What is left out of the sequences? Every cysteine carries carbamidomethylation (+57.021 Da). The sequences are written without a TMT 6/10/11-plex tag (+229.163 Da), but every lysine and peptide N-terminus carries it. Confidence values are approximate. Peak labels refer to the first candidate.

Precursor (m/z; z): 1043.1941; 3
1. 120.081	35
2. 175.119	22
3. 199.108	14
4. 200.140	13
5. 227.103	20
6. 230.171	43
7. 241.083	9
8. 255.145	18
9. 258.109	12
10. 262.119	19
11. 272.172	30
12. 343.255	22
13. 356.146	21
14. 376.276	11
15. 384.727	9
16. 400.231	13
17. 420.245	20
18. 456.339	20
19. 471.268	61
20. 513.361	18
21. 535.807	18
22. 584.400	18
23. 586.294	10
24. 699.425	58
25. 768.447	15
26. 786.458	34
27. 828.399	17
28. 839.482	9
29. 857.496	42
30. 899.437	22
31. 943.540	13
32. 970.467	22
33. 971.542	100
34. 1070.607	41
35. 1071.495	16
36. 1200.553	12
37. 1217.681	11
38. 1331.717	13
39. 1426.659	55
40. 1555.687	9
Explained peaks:
971.54 b_8
471.27 y_5
699.43 b_5
1426.66 y_14
230.17 tag ion
857.50 b_7
1070.61 b_9
120.08 imm. F
786.46 b_6
272.17 y_2
343.26 b_1
970.47 y_10
899.44 y_9
175.12 y_1
356.15 EPE internal
227.10 EP internal
456.34 b_2
262.12 FN internal
584.40 b_4
513.36 b_3
255.15 y_2-NH3
828.40 y_8
768.45 b_6-H2O
199.11 EP-CO internal
400.23 y_4
1331.72 b_11
943.54 a_8
258.11 QE internal
1200.55 y_12
1217.68 b_10
586.29 y_6
1555.69 y_15
839.48 b_7-H2O
Candidate: LLGADSANVFNIQEPEETAANQDAGAPR, very strong, 99%
Error: +5.9 ppm; Cleavages seen: 22 of 27; Stretches of unproven order: I12-Q13, P15-E16, E17-T18, N21-Q22, G25-A26

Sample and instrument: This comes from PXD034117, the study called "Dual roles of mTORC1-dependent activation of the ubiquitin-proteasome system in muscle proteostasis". The specimen is from Mus musculus. Protease used: trypsin. Note that the instrument was Q Exactive HF.